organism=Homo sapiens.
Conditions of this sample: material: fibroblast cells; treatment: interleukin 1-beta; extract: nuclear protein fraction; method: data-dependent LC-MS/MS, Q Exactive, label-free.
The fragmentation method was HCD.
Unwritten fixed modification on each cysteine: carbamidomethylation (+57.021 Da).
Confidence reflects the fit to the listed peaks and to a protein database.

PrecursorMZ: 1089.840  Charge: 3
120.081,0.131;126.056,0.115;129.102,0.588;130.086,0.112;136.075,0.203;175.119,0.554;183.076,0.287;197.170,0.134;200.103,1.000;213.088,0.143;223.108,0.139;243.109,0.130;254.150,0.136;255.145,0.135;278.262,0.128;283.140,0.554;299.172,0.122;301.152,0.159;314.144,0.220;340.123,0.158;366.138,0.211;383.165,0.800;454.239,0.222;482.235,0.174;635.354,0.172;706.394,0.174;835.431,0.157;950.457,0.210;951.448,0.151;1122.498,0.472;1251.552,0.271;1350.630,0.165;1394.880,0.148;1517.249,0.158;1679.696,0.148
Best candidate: AQNSVPDEEAKTTTTNTQVEGDDEAAFLER at M+1 90%
Modified residues: none
Molecular formula: C134H212N38O57
Calculated monoisotopic mass: 3265.4859 Da
Intensity explained: 66%
Protein match: Caldesmon (CALD1, Q05682)
Residues: 70-99
Observed mass: 3266.498 Da (M+1 peak)
Residues whose order the peaks leave open: A1-Q2, S4-Q18, G21-D22, A26-E29
Peak labels: {"175.119": "y1", "635.354": "y5", "706.394": "y6", "835.431": "y7", "950.457": "y8", "1122.498": "y10", "1251.552": "y11", "1350.630": "y12", "200.103": "b2", "314.144": "b3", "183.076": "b2-NH3", "383.165": "b4-H2O", "482.235": "b5-H2O", "213.088": "internal PD", "243.109": "internal QN", "283.140": "internal NSV-H2O", "301.152": "internal NSV", "120.081": "immonium F"}